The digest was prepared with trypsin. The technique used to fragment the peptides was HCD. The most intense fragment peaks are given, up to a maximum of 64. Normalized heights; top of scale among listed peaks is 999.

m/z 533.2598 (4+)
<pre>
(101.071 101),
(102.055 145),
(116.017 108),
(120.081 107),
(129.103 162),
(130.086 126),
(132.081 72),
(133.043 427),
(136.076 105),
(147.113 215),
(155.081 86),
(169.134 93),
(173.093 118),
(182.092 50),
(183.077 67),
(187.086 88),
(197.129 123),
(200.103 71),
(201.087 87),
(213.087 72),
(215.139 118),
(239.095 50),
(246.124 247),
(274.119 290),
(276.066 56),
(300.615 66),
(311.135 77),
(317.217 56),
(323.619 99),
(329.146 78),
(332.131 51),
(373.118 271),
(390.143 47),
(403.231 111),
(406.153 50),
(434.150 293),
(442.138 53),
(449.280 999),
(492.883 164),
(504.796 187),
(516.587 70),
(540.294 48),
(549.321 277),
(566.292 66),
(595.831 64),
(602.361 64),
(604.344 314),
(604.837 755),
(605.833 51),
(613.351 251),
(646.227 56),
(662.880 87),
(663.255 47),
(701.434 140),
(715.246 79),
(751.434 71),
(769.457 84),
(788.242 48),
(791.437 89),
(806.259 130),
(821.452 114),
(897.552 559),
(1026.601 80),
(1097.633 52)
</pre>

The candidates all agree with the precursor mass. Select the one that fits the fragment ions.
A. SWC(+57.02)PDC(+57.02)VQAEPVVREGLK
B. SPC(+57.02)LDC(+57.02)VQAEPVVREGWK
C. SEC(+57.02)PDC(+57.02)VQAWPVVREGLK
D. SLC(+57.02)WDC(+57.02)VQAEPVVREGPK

A, i.e. SWC(+57.02)PDC(+57.02)VQAEPVVREGLK.

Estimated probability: 99%
Explained peaks: 101.071 imm Q, 102.055 imm E, 129.103 y1-H2O, 130.086 y1-NH3, 133.043 imm C(cam), 147.113 y1, 169.134 PV-CO internal, 173.093 AE-CO internal, 183.077 AE-H2O internal, 197.129 PV internal, 200.103 QA internal, 201.087 AE internal, 213.087 PD internal, 246.124 a2, 274.119 b2, 276.066 DC(+57.02) internal, 311.135 QAE-H2O internal, 317.217 y3, 329.146 QAE internal, 373.118 C(+57.02)PD internal, 406.153 a3, 434.150 b3, 449.280 y8++, 504.796 y9-H2O++, 549.321 y10++, 566.292 y15+++, 602.361 y5, 604.344 y11-H2O++, 604.837 y11-NH3++, 613.351 y11++, 646.227 b5, 662.880 y12++, 701.434 y6, 788.242 b6-H2O, 806.259 b6, 897.552 y8, 1026.601 y9, 1097.633 y10